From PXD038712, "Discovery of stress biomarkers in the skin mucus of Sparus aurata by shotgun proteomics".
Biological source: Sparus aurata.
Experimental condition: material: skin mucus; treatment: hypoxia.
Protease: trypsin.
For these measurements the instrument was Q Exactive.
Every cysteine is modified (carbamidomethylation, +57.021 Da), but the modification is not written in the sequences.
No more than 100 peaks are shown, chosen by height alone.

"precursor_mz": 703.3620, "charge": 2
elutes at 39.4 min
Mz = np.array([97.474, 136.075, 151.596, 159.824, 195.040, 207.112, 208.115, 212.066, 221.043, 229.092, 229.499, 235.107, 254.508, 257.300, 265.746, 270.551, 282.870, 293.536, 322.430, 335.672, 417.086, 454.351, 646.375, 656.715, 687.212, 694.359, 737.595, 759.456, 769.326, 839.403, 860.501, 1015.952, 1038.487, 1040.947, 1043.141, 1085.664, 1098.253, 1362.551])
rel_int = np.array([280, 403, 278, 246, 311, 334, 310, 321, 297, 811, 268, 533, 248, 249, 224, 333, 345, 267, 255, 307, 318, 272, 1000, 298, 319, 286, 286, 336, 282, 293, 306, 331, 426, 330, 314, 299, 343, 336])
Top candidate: NNTSETLPLSTTK (confidence 0.90)
Mods: none; Chemical formula: C58H100N16O24; Calculated mass: 1404.7096 Da; Explained intensity: 26%; Protein match: PWP2 small subunit processome component (PWP2, A0A671YP23); Protein's organism: Sparus aurata; Residues whose order the peaks leave open: T3-E5, P8-K13
Interpreted peaks: 646.375 = y6, 759.456 = y7, 860.501 = y8, 229.092 = b2, 212.066 = b2-NH3, 839.403 = b8-H2O, 694.359 = p-H2O 2+